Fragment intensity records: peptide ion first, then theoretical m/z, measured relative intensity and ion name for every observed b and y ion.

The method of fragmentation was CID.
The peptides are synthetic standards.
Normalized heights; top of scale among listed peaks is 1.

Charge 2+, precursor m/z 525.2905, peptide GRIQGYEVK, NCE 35
147.113(0.001) (y1)
214.130(0.014) (b2)
228.140(0.049) (b4 2+)
246.181(0.289) (y2)
327.214(0.009) (b3)
338.182(0.007) (b6 2+)
375.224(0.021) (y3)
402.704(0.020) (b7 2+)
418.729(0.004) (y7 2+)
452.238(0.015) (b8 2+)
455.272(0.042) (b4)
496.780(0.005) (y8 2+)
512.294(0.017) (b5)
538.287(0.005) (y4)
595.309(0.044) (y5)
675.357(0.084) (b6)
723.367(0.020) (y6)
804.400(1.000) (b7)
836.451(0.043) (y7)
903.468(0.378) (b8)
992.552(0.001) (y8)

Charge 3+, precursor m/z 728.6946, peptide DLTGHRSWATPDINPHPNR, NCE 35
229.118(0.045) (b2)
262.140(0.078) (y4 2+)
289.162(0.036) (y2)
310.667(0.202) (y5 2+)
330.166(0.044) (b3)
384.193(0.024) (b7 2+)
386.215(0.432) (y3)
387.187(0.110) (b4)
424.230(0.236) (y7 2+)
477.233(0.120) (b8 2+)
512.752(0.117) (b9 2+)
523.274(0.140) (y4)
524.246(0.107) (b5)
530.270(0.450) (y9 2+)
563.275(0.321) (b10 2+)
616.313(0.097) (y11 2+)
620.326(1.000) (y5)
669.315(0.530) (b12 2+)
680.347(0.142) (b6)
709.352(0.099) (y12 2+)
734.369(0.141) (y6)
767.379(0.050) (b7)
782.879(0.270) (b14 2+)
831.405(0.155) (b15 2+)
847.453(0.233) (y7)
899.935(0.328) (b16 2+)
927.959(0.118) (y16 2+)
948.461(0.036) (b17 2+)
953.459(0.069) (b8)
962.480(0.073) (y8)
978.483(0.265) (y17 2+)
1005.482(0.099) (b18 2+)
1024.496(0.208) (b9)
1035.025(0.036) (y18 2+)
1059.533(0.485) (y9)
1125.544(0.252) (b10)
1160.581(0.068) (y10)
1222.596(0.008) (b11)
1231.618(0.055) (y11)
1337.623(0.136) (b12)
1450.707(0.056) (b13)
1564.750(0.065) (b14)

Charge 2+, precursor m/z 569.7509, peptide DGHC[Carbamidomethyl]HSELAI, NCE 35
173.056(0.001) (b2)
203.139(0.019) (y2)
304.106(0.001) (b5 2+)
310.115(0.009) (b3)
316.223(0.008) (y3)
335.182(0.001) (y6 2+)
347.622(0.003) (b6 2+)
412.143(0.050) (b7 2+)
415.197(0.001) (y7 2+)
445.266(0.006) (y4)
468.685(0.411) (b8 2+)
470.145(0.020) (b4)
483.727(0.029) (y8 2+)
504.204(1.000) (b9 2+)
512.237(0.048) (y9 2+)
532.298(0.017) (y5)
607.204(0.021) (b5)
669.357(0.009) (y6)
694.236(0.013) (b6)
823.279(0.052) (b7)
829.387(0.014) (y7)
936.363(0.084) (b8)
966.446(0.001) (y8)
1007.400(0.042) (b9)

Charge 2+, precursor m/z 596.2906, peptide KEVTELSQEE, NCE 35
258.145(0.052) (b2)
277.103(0.165) (y2)
294.155(0.001) (b5 2+)
357.213(0.205) (b3)
394.213(0.010) (b7 2+)
405.162(0.101) (y3)
458.243(0.225) (b8 2+)
458.261(0.225) (b4)
492.194(0.567) (y4)
522.764(0.478) (b9 2+)
587.304(0.662) (b5)
605.278(0.134) (y5)
700.388(1.000) (b6)
734.320(0.133) (y6)
787.420(0.274) (b7)
835.368(0.266) (y7)
915.478(0.533) (b8)
934.436(0.045) (y8)
1044.521(0.394) (b9)
1063.479(0.006) (y9)

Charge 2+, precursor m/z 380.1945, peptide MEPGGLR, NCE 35
175.119(0.003) (y1)
201.627(0.001) (y4 2+)
250.153(0.362) (y5 2+)
261.090(0.563) (b2)
288.203(0.002) (y2)
314.674(0.004) (y6 2+)
345.224(0.036) (y3)
358.143(0.007) (b3)
402.246(0.022) (y4)
415.165(0.023) (b4)
472.186(0.001) (b5)
499.299(1.000) (y5)
585.270(0.002) (b6)
628.341(0.038) (y6)

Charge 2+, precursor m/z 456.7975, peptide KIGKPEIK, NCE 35
147.113(0.058) (y1)
214.155(0.153) (b4 2+)
242.186(0.144) (b2)
260.197(0.283) (y2)
299.208(0.025) (b3)
307.697(0.027) (y5 2+)
327.203(0.045) (b6 2+)
336.208(0.031) (y6 2+)
389.239(0.018) (y3)
392.750(0.343) (y7 2+)
427.303(0.438) (b4)
486.292(0.154) (y4)
524.355(0.015) (b5)
614.387(0.168) (y5)
653.398(0.566) (b6)
671.409(0.626) (y6)
766.482(0.447) (b7)
784.493(1.000) (y7)

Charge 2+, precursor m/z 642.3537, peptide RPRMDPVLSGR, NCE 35
232.140(0.002) (y2)
254.161(0.039) (b2)
266.166(0.002) (y5 2+)
319.172(0.007) (y3)
328.668(0.008) (b5 2+)
372.206(0.004) (y7 2+)
377.195(0.003) (b6 2+)
410.262(0.043) (b3)
432.257(0.010) (y4)
483.271(0.014) (b8 2+)
515.777(0.019) (y9 2+)
526.787(0.014) (b9 2+)
531.325(0.006) (y5)
541.303(0.057) (b4)
555.298(0.029) (b10 2+)
564.303(0.464) (y10 2+)
628.378(1.000) (y6)
656.330(0.396) (b5)
743.405(0.028) (y7)
753.382(0.001) (b6)
852.451(0.005) (b7)
874.445(0.036) (y8)
965.535(0.006) (b8)
1030.546(0.045) (y9)
1109.588(0.022) (b10)
1127.599(0.055) (y10)

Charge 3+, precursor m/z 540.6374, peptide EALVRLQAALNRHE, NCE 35
201.087(0.059) (b2)
221.114(0.014) (y3 2+)
278.135(0.035) (y4 2+)
285.119(0.048) (y2)
285.174(0.048) (b5 2+)
314.171(0.029) (b3)
334.677(0.109) (y5 2+)
370.196(0.187) (y6 2+)
405.714(0.141) (y7 2+)
405.745(0.141) (b7 2+)
413.239(0.023) (b4)
441.220(0.111) (y3)
441.264(0.111) (b8 2+)
469.744(0.113) (y8 2+)
476.782(0.214) (b9 2+)
526.286(0.111) (y9 2+)
533.324(0.027) (b10 2+)
555.263(0.439) (y4)
569.341(0.020) (b5)
590.346(0.017) (b11 2+)
604.336(0.496) (y10 2+)
653.871(0.618) (y11 2+)
668.347(0.514) (y5)
668.396(0.514) (b12 2+)
682.425(0.028) (b6)
710.413(1.000) (y12 2+)
736.926(0.253) (b13 2+)
739.385(0.207) (y6)
745.931(0.123) (y13 2+)
810.422(0.252) (y7)
810.483(0.252) (b7)
881.520(0.032) (b8)
938.480(0.021) (y8)
952.557(0.045) (b9)
1051.564(0.005) (y9)
1065.641(0.008) (b10)
1179.684(0.001) (b11)

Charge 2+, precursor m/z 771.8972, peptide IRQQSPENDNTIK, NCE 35
260.197(0.058) (y2)
270.192(0.075) (b2)
361.245(0.063) (y3)
398.251(0.046) (b3)
465.730(0.003) (y8 2+)
475.287(0.433) (y4)
477.244(0.016) (b8 2+)
509.246(0.027) (y9 2+)
526.310(0.219) (b4)
534.757(0.022) (b9 2+)
573.275(0.025) (y10 2+)
590.314(0.095) (y5)
591.779(0.056) (b10 2+)
613.342(0.559) (b5)
637.305(0.015) (y11 2+)
642.302(0.258) (b11 2+)
698.844(0.044) (b12 2+)
704.357(0.249) (y6)
710.394(0.038) (b6)
715.355(0.062) (y12 2+)
833.400(0.039) (y7)
839.437(0.388) (b7)
930.453(0.323) (y8)
953.480(0.123) (b8)
1017.485(0.117) (y9)
1068.507(1.000) (b9)
1145.543(0.021) (y10)
1182.550(0.153) (b10)
1273.602(0.056) (y11)
1283.597(0.204) (b11)
1396.682(0.333) (b12)

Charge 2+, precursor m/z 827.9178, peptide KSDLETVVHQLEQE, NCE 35
276.119(0.058) (y2)
331.161(0.050) (b3)
387.206(0.033) (b7 2+)
405.162(0.029) (y3)
444.245(0.035) (b4)
491.254(0.005) (y8 2+)
505.269(0.021) (b9 2+)
518.246(0.057) (y4)
569.299(0.102) (b10 2+)
573.288(0.086) (b5)
606.299(0.010) (y10 2+)
625.841(0.113) (b11 2+)
646.304(0.105) (y5)
674.336(0.075) (b6)
690.362(0.228) (b12 2+)
720.354(0.016) (y12 2+)
754.391(1.000) (b13 2+)
773.404(0.243) (b7)
783.363(0.527) (y6)
872.472(0.361) (b8)
882.432(0.289) (y7)
981.500(0.097) (y8)
1009.531(0.300) (b9)
1082.548(0.146) (y9)
1137.590(0.178) (b10)
1211.590(0.081) (y10)
1250.674(0.201) (b11)
1324.674(0.067) (y11)
1379.717(0.299) (b12)
1439.701(0.038) (y12)
1507.775(0.008) (b13)
1526.733(0.061) (y13)

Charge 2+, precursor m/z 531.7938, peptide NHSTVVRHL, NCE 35
252.109(0.394) (b2)
269.161(0.053) (y2)
270.132(0.005) (b5 2+)
312.203(0.004) (y5 2+)
339.141(0.054) (b3)
406.243(0.011) (y7 2+)
425.262(0.098) (y3)
440.189(0.039) (b4)
466.246(0.181) (b8 2+)
474.772(0.105) (y8 2+)
524.330(1.000) (y4)
539.257(0.013) (b5)
623.399(0.064) (y5)
638.326(0.045) (b6)
724.446(0.252) (y6)
794.427(0.095) (b7)
811.478(0.461) (y7)
931.486(0.009) (b8)

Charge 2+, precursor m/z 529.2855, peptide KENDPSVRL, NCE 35
244.111(0.002) (b4 2+)
258.145(0.016) (b2)
286.182(0.009) (y5 2+)
288.203(0.014) (y2)
336.153(0.002) (b6 2+)
372.188(0.009) (b3)
387.271(0.007) (y3)
400.717(0.004) (y7 2+)
463.738(0.205) (b8 2+)
465.238(0.007) (y8 2+)
474.303(0.023) (y4)
487.215(0.596) (b4)
571.356(1.000) (y5)
584.267(0.001) (b5)
671.299(0.005) (b6)
686.383(0.029) (y6)
770.368(0.009) (b7)
800.426(0.120) (y7)
926.469(0.011) (b8)
929.469(0.159) (y8)

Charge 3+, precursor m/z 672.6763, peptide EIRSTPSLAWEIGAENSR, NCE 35
188.601(0.004) (y3 2+)
243.134(0.028) (b2)
253.122(0.007) (y4 2+)
262.151(0.092) (y2)
294.161(0.010) (b5 2+)
317.151(0.015) (y6 2+)
373.693(0.090) (y7 2+)
376.194(0.135) (y3)
386.203(0.014) (b7 2+)
399.235(0.033) (b3)
438.215(0.028) (y8 2+)
478.264(0.081) (b9 2+)
486.267(0.038) (b4)
505.237(0.235) (y4)
531.254(0.135) (y9 2+)
571.304(0.454) (b10 2+)
576.274(0.283) (y5)
587.315(0.111) (b5)
623.315(0.028) (y11 2+)
633.295(0.809) (y6)
635.825(0.857) (b11 2+)
684.367(0.082) (b6)
692.367(0.637) (b12 2+)
715.357(0.031) (y13 2+)
720.878(0.407) (b13 2+)
746.379(0.354) (y7)
756.396(0.279) (b14 2+)
771.400(0.035) (b7)
809.397(0.016) (y15 2+)
820.918(0.225) (b15 2+)
875.422(0.125) (y8)
877.939(1.000) (b16 2+)
884.484(0.083) (b8)
887.448(0.086) (y16 2+)
921.455(0.049) (b17 2+)
943.990(0.008) (y17 2+)
955.521(0.114) (b9)
1061.501(0.056) (y9)
1132.538(0.020) (y10)
1141.600(0.049) (b10)
1245.622(0.001) (y11)
1270.643(0.090) (b11)
1383.727(0.007) (b12)
1440.748(0.001) (b13)

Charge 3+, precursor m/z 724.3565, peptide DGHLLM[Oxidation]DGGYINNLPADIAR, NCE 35
237.637(0.001) (y4 2+)
246.156(0.015) (y2)
273.156(0.001) (y5 2+)
310.115(0.006) (b3)
321.682(0.057) (y6 2+)
342.163(0.021) (b6 2+)
359.240(0.016) (y3)
378.224(0.010) (y7 2+)
399.676(0.002) (b7 2+)
423.199(0.005) (b4)
428.187(0.001) (b8 2+)
435.246(0.010) (y8 2+)
456.698(0.009) (b9 2+)
474.267(0.025) (y4)
492.267(0.041) (y9 2+)
536.283(0.009) (b5)
538.229(0.083) (b10 2+)
545.304(0.033) (y5)
548.809(0.043) (y10 2+)
594.771(0.158) (b11 2+)
630.341(0.025) (y11 2+)
642.357(0.989) (y6)
651.793(0.138) (b12 2+)
683.318(0.026) (b6)
687.362(0.045) (y13 2+)
708.814(0.287) (b13 2+)
744.876(0.015) (y14 2+)
755.441(0.117) (y7)
765.356(1.000) (b14 2+)
798.345(0.019) (b7)
813.883(0.008) (b15 2+)
818.393(0.012) (y15 2+)
849.401(0.037) (b16 2+)
869.484(0.081) (y8)
874.935(0.011) (y16 2+)
906.915(0.010) (b17 2+)
912.388(0.031) (b9)
931.477(0.014) (y17 2+)
963.457(0.080) (b18 2+)
983.527(0.156) (y9)
1028.518(0.008) (y19 2+)
1075.451(0.111) (b10)
1096.611(0.020) (y10)
1188.535(0.057) (b11)
1259.674(0.001) (y11)
1302.578(0.014) (b12)
1373.717(0.001) (y13)
1416.621(0.004) (b13)
1488.744(0.001) (y14)
1529.705(0.012) (b14)